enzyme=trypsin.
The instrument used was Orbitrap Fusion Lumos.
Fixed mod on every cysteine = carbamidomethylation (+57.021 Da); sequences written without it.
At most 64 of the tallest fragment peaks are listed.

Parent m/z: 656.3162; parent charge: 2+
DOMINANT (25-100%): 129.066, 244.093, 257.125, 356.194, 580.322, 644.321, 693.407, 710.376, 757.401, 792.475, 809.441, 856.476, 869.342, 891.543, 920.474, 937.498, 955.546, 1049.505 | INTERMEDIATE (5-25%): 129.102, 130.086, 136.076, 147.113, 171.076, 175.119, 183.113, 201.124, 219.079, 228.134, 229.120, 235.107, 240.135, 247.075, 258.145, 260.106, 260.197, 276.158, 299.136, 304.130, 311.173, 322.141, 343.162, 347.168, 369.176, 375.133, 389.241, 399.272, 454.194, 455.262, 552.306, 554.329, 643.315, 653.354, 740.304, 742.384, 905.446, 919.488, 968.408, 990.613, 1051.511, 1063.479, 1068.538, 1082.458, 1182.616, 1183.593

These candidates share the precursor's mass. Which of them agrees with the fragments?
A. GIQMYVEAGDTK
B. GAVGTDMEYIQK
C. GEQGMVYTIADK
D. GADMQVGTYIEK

Candidate D: GADMQVGTYIEK. The counts of b and y ions that match are 1 for A, 3 for B, 3 for C and 12 for D.

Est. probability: 99%
Assigned peaks:
| m/z | ion |
|---|---|
| 710.376 | y(6) |
| 244.093 | b(3) |
| 809.441 | y(7) |
| 920.474 | y(8)-NH3 |
| 129.066 | b(2) |
| 937.498 | y(8) |
| 276.158 | y(2) |
| 389.241 | y(3) |
| 304.130 | int. GTY-H2O |
| 258.145 | y(2)-H2O |
| 129.102 | y(1)-H2O |
| 552.306 | y(4) |
| 147.113 | y(1) |
| 322.141 | int. GTY |
| 136.076 | immonium Y |
| 375.133 | b(4) |
| 653.354 | y(5) |
| 1068.538 | y(9) |
| 1051.511 | y(9)-NH3 |
| 130.086 | y(1)-NH3 |
| 919.488 | y(8)-H2O |
Probably mixed in: GAQVVVIPAGM[Oxidation]PR, 2+, precursor 655.87. Ions: y(1) 175.119, b(3) 257.125, b(4) 356.194, b(5) 455.262, b(6) 554.329, y(6) 644.321, y(7) 757.401, y(8) 856.476, y(9) 955.546